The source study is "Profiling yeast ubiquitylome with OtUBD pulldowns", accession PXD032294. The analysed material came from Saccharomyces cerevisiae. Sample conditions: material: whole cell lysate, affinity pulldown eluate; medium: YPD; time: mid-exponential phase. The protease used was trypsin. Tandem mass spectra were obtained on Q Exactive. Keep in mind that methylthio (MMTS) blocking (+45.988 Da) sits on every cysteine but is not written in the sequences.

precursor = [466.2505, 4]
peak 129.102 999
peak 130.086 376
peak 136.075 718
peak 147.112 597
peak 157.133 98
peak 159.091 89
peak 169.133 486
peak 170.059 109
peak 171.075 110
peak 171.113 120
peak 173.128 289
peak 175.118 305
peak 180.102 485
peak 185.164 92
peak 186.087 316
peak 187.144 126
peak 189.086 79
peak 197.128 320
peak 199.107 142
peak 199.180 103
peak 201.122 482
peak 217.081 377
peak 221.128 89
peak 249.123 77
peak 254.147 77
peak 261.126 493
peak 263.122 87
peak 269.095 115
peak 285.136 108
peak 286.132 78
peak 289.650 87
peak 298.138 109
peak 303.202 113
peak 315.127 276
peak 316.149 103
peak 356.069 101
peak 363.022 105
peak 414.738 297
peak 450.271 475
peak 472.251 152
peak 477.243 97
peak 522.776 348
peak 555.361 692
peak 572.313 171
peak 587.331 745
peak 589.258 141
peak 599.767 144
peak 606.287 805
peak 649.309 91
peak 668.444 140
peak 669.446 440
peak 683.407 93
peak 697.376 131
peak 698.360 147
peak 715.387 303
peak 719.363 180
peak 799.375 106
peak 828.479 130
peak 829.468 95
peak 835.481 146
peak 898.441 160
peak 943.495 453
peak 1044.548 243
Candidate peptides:
* YKANEIVTDLQHFGVK (very strong)
Elemental formula: C85H132N22O25; Theoretical neutral mass: 1860.9734 Da; Share of listed intensity explained: 61%; Bonds covered: 11 of 15
Ion assignments: y1+ +K 147.112, y3+ +GV 303.202, y4+ +F 450.271, y5+ +H 587.331, y6+ +Q 715.387, y7+ +L 828.479, y7++ 414.738, y8+ +D 943.495, y8++ 472.251, y9+ +T 1044.548, y9++ 522.776, y10++ +V 572.313, b4+ 477.243, b5+ +E 606.287, b6+ +I 719.363, y1-H2O+ 129.102, y1-NH3+ 130.086, y6-NH3+ 698.360, b5-NH3+ 589.258, internal VT-CO 173.128, internal AN 186.087, internal TD-CO 189.086, internal VT 201.122, internal TD 217.081, internal HF 285.136, internal VTD-H2O 298.138, internal ANE 315.127, internal VTD 316.149, immonium Y 136.075